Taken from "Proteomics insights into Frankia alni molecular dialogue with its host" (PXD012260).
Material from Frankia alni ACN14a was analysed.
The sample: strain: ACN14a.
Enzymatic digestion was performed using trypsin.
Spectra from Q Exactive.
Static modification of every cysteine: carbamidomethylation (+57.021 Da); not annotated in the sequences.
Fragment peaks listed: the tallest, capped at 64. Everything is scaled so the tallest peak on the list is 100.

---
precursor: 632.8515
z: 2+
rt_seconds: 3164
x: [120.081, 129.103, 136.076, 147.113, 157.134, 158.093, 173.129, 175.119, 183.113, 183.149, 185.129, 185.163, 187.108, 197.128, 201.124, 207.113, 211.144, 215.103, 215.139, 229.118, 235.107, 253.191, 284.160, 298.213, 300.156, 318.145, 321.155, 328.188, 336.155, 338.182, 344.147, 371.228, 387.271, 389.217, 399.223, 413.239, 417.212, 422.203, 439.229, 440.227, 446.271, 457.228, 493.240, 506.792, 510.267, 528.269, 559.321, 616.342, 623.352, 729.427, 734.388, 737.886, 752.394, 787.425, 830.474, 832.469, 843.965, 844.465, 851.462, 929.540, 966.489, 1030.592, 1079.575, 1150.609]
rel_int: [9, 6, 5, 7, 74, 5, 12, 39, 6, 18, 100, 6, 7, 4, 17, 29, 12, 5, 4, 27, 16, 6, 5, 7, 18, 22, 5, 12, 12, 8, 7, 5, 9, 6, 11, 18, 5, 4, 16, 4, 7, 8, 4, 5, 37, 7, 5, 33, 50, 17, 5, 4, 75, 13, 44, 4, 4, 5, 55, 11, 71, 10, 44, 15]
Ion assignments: y1 +R = 175.119, y3 +LV = 387.271, y5 +GD = 559.321, y6 +G = 616.342, y7 +L = 729.427, y8 +T = 830.474, y9 +V = 929.540, y10 +T = 1030.592, b2 +SF = 235.107, b3 +T = 336.155, y1-NH3 = 158.093, y10-H2O++ = 506.792, b3-H2O = 318.145, b4-H2O = 417.212, a2 = 207.113, int DLV = 328.188, int VTLG = 371.228, imm. F = 120.081
Suggested sequence: SFTVTLGGDLVR, probability 98%
Chemical formula: C56H93N15O18
Precursor mass error: +4.9 ppm
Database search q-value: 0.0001
From protein: SUF system FeS cluster assembly SufBD core domain-containing protein (FRAAL4562, Q0RH30)
Protein positions: 197-208
Neutral mass: 1263.688 Da
Stretches of unproven order: S1-F2, G8-D9, L10-V11
Probably mixed in: LALDVEIATYR, charge 2, m/z 632.35; its peaks: b2 = 185.129, b3 = 298.213, y2 = 338.182, b4 = 413.239, y3 = 439.229, y4 = 510.267, y5 = 623.352, y6 = 752.394, y7 = 851.462, y8 = 966.489, y9 = 1079.575, y10 = 1150.609